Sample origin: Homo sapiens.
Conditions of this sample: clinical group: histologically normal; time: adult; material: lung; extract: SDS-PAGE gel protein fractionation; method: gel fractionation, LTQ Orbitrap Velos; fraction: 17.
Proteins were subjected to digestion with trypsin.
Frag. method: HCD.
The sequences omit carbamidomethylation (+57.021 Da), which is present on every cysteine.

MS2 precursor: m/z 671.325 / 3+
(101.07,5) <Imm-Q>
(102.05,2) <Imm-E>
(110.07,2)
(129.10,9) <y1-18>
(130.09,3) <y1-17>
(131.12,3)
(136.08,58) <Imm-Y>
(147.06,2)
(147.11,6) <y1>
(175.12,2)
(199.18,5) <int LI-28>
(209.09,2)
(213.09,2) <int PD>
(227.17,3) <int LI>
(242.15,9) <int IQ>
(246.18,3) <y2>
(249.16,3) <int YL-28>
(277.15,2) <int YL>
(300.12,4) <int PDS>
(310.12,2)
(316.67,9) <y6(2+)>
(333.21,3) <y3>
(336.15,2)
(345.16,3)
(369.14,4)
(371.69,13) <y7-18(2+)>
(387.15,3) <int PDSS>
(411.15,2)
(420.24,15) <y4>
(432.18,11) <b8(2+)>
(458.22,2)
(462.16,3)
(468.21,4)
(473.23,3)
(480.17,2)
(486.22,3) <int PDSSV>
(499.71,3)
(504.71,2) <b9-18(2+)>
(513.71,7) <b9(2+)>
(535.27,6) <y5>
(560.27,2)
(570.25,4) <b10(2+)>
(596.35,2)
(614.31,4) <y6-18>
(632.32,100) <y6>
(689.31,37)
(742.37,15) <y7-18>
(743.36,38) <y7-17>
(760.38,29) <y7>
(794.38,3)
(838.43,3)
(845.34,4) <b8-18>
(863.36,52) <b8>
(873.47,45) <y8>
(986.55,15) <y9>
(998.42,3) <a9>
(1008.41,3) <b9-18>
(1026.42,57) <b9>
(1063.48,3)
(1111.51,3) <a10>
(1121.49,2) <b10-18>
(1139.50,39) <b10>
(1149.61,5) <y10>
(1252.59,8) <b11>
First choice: (+43.01)-KGGETSEMYLIQPDSSVK 99%
PTMs: carbamylation on the N-terminus; Matched intensity: 87%; Bonds covered: 10 of 17; Source protein: Fibrinogen beta chain (FGB, P02675); Location: 247-264; Taxon: Homo sapiens; Measured neutral mass: 2010.953 Da; Residues the ladder does not order: K1-M8